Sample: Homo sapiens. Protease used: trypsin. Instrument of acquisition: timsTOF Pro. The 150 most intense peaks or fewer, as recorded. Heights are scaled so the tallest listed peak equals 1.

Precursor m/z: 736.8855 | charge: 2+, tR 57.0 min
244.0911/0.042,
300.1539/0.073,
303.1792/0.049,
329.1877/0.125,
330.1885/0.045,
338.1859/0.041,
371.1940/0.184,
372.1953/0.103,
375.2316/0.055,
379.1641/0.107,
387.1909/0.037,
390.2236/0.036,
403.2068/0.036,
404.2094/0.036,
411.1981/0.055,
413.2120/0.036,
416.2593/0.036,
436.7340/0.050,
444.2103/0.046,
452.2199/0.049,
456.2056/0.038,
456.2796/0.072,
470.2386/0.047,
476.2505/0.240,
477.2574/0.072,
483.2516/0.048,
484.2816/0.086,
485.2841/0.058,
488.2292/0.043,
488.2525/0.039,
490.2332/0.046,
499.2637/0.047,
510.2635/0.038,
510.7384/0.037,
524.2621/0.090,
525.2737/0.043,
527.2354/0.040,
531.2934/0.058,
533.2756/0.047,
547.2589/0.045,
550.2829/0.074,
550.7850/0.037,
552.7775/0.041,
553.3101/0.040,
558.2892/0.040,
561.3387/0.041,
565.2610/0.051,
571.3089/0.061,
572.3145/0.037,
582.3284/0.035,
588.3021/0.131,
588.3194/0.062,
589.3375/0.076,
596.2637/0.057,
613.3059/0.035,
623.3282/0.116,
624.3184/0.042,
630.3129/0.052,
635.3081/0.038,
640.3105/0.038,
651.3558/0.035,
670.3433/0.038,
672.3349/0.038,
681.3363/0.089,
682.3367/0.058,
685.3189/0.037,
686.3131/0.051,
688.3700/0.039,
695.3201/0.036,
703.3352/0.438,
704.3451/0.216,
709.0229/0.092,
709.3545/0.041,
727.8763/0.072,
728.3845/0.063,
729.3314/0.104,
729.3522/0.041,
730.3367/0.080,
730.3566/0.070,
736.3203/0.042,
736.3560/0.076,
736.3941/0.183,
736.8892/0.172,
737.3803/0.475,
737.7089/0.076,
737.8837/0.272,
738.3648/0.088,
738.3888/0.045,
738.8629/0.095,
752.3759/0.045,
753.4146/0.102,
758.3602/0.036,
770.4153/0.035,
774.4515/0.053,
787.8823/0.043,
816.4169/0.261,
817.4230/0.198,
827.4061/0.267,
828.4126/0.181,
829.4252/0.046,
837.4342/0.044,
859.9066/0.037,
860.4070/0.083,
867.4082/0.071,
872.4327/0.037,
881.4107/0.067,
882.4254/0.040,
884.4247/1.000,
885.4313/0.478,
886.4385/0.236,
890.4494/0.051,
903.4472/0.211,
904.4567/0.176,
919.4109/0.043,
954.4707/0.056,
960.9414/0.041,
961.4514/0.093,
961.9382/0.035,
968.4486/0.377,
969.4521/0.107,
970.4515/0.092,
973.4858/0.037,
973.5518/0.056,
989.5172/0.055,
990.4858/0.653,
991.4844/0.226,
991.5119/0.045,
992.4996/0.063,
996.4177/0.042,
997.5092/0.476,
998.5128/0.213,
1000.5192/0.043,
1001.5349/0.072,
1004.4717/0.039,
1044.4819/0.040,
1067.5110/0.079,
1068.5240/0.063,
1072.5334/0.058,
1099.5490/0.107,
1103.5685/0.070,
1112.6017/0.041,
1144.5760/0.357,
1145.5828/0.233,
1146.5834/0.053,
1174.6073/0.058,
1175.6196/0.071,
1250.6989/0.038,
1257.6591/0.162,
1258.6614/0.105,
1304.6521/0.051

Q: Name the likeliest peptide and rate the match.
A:
  SQIFIGPTYYQR	confident

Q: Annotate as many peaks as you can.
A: 303.1792: y2 | 730.3566: y5 | 827.4061: y6 | 884.4247: y7 | 997.5092: y8 | 499.2637: y8++ | 1144.5760: y9 | 1257.6591: y10 | 329.1877: b3 | 476.2505: b4 | 589.3375: b5 | 867.4082: y7-NH3 | 989.5172: b9-H2O | 990.4858: b9-NH3 | 561.3387: a5 | 727.8763: p-H2O++ | 330.1885: b3 M+1 | 477.2574: b4 M+1 | 728.3845: p-H2O++ M+1 | 828.4126: y6 M+1 | 885.4313: y7 M+1 | 886.4385: y7 M+2 | 991.4844: b9-NH3 M+1 | 998.5128: y8 M+1 | 1145.5828: y9 M+1 | 1146.5834: y9 M+2 | 1258.6614: y10 M+1

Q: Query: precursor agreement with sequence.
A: With a calculated m/z of 736.8803, the error comes to +7.1 ppm.

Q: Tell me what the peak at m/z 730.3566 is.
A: You are looking at y5 at m/z 730.3566, which corresponds to the last 5 residues (TYYQR), charge 1+.

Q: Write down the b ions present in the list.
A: b3, b4 and b5.

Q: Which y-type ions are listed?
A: y2, y5, y6, y7, y8, y9 and y10.